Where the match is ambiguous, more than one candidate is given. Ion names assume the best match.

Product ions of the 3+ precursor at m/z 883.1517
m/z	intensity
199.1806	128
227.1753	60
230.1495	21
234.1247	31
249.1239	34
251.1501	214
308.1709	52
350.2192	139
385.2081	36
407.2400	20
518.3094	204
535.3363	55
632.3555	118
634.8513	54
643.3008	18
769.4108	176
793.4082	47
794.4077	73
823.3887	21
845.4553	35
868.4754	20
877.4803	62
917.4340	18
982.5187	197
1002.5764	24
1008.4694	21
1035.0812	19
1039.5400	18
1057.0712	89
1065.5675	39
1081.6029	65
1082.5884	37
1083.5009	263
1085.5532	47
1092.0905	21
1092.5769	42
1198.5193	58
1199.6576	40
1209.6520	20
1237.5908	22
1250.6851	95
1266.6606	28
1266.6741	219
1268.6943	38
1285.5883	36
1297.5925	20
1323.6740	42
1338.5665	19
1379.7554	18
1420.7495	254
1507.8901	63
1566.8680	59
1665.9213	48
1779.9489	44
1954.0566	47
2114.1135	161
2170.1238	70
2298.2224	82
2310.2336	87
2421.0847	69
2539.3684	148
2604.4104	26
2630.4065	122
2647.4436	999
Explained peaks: 518.31 [y4+], 632.36 [y5+], 769.41 [y6+], 385.21 [y6++], 868.48 [y7+], 982.52 [y8+], 1081.60 [y9+], 1209.65 [y10+], 1266.67 [y11+], 1379.76 [y12+], 1057.07 [y19++], 2298.22 [y20+], 845.46 [y22+++], 251.15 [b2+], 350.22 [b3+], 535.34 [b4+], 1268.69 [b11+], 634.85 [b11++], 1566.87 [b14+], 1665.92 [b15+], 1779.95 [b16+], 1065.57 [b19++], 308.17 [y5-NH3++], 1002.58 [b9-H2O+], 1250.69 [b11-H2O+], 877.48 [p-NH3+++], 2647.44 [p+]
Top candidate: LHVK[Carbamidomethyl]PSISTFTLGQVNVHNPFVR (0.55); alternatively [Carbamidomethyl]-LHVKPSISTFTLGQVNVHNPFVR (0.10); alternatively LH[Carbamidomethyl]VKPSISTFTLGQVNVHNPFVR (0.10)
Measured neutral mass: 2646.433 Da

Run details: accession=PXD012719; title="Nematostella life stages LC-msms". Material from Nematostella vectensis was analysed. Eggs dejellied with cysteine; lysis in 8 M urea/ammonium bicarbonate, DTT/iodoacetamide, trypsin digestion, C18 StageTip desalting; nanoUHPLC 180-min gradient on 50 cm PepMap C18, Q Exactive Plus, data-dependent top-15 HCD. Proteolysis was carried out with trypsin. The peak lists were processed by MaxQuant, which moves fragments of known charge to their 1+ m/z.